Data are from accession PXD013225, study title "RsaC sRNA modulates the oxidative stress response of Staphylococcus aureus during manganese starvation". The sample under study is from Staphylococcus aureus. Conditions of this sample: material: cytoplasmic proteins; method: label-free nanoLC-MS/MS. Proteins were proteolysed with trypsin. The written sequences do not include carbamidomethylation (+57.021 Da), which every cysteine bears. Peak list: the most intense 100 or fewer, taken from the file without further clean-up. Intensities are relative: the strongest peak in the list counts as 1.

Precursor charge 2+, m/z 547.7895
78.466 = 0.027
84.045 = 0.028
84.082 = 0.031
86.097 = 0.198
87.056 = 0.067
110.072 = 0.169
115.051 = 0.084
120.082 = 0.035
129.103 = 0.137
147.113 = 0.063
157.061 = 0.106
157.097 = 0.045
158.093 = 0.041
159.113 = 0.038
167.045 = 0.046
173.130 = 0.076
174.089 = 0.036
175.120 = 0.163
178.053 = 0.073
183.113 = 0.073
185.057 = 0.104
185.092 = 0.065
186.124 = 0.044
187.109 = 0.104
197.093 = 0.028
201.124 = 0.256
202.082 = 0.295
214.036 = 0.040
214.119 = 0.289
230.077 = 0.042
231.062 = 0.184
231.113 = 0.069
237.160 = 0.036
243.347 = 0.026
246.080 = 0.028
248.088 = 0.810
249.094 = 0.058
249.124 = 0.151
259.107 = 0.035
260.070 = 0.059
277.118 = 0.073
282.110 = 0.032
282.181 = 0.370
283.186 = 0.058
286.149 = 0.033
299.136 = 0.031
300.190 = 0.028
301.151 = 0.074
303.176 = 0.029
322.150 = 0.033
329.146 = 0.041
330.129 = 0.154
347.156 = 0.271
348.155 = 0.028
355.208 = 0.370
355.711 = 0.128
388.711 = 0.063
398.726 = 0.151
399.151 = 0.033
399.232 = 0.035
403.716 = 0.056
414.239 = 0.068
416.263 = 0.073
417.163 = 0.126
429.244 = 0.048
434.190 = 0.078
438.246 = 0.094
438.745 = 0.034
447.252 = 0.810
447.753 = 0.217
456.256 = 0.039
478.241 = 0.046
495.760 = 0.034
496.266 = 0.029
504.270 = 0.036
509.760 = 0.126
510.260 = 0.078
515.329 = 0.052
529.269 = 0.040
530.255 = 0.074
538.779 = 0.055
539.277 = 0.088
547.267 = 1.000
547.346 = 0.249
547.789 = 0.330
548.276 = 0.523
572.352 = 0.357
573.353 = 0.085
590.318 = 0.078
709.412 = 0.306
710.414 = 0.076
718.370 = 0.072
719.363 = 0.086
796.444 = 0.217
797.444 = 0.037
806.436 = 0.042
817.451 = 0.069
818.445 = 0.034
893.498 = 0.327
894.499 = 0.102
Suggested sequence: SNPSHGVIQR (secure, 99%)
Molecular formula: C45H75N17O15 | Cleavages seen: 9 of 9
Fragment assignments: Imm-Q-17 = 84.045 | Imm-L/I = 86.097 | Imm-N = 87.056 | Imm-H = 110.072 | internal-GV-28 = 129.103 | internal-GV = 157.097 | y1-17 = 158.093 | a2 = 174.089 | y1 = 175.120 | b2-17 = 185.057 | internal-PS = 185.092 | b2 = 202.082 | b3-17 = 282.110 | y2-17 = 286.149 | b3 = 299.136 | y2 = 303.176 | internal-PSH = 322.150 | y6^2+ = 355.208 | y6^2+ isotope = 355.711 | y7^2+ = 398.726 | y3 = 416.263 | y8-18^2+ = 438.246 | y8-18^2+ isotope = 438.745 | y8^2+ = 447.252 | y8^2+ isotope = 447.753 | internal-PSHGV = 478.241 | y9-17^2+ = 495.760 | y9-17^2+ isotope = 496.266 | y9^2+ = 504.270 | y4 = 515.329 | prec-18^2+ = 538.779 | prec-17^2+ = 539.277 | prec^2+ = 547.789 | y5 = 572.352 | y5 isotope = 573.353 | y6 = 709.412 | y6 isotope = 710.414 | y7 = 796.444 | y7 isotope = 797.444 | y8 = 893.498 | y8 isotope = 894.499